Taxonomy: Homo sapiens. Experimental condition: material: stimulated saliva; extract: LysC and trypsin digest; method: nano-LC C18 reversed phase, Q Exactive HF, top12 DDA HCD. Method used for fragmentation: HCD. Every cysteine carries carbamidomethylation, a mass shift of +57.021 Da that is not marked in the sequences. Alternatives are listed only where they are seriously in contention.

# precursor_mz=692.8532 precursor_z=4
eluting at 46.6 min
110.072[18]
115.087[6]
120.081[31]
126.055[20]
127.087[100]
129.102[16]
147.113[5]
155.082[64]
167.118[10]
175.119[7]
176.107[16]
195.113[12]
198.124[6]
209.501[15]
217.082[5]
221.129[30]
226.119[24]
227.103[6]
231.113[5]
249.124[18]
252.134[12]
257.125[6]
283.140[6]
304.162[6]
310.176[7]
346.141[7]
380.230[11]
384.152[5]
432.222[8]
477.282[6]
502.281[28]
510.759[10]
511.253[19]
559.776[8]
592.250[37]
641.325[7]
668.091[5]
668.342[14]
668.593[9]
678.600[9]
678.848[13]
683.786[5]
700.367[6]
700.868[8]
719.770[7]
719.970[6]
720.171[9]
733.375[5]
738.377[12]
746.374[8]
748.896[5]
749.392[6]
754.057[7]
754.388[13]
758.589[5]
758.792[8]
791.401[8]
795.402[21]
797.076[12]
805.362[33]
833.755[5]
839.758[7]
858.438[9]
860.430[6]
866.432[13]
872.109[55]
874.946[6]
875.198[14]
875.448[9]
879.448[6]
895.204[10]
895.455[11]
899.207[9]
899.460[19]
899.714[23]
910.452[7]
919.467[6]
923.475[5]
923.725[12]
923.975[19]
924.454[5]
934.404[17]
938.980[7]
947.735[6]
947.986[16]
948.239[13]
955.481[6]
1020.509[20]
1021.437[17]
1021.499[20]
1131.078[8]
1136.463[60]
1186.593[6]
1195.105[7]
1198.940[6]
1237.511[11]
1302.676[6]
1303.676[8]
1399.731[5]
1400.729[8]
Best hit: GPPQQGGNRPQ[+0.9840]GPPPPGKPQGPPPQGDK, 0.70; or GPPQQGGN[+0.9840]RPQGPPPPGKPQGPPPQGDK, 0.25
Protein match: Basic salivary proline-rich protein 1 (PRB1, P04280)
Organism: Homo sapiens
Measured neutral mass: 2767.384 Da
Fragment annotation for the leading candidate:
* 127.087 = a2
* 155.082 = b2
* 872.109 = y26^3
* 795.402 = y8
* 1020.509 = y10
* 129.102 = y1-H2O
* 866.432 = b18-NH3^2
* 754.388 = y23^3
* 678.848 = y27^4 13C
* 252.134 = b3
* 797.076 = y24^3
* 738.377 = y7
* 380.230 = int PPGK
* 510.759 = y10^2
* 678.600 = y27^4
* 875.448 = b18^2 13C
* 1303.676 = y13 13C
* 1400.729 = y14 13C
* 1131.078 = y23^2
* 700.868 = y14^2 13C
* 559.776 = b11^2
* 1195.105 = y24^2
* 938.980 = y19^2
* 839.758 = y25^3
* 641.325 = y6
* 749.392 = y15^2 13C
* 283.140 = int PQG
* 1186.593 = y24-NH3^2
* 477.282 = int PPPGK
* 874.946 = b18^2
* 1302.676 = y13
* 700.367 = y14^2
* 1399.731 = y14
* 147.113 = y1
* 748.896 = y15^2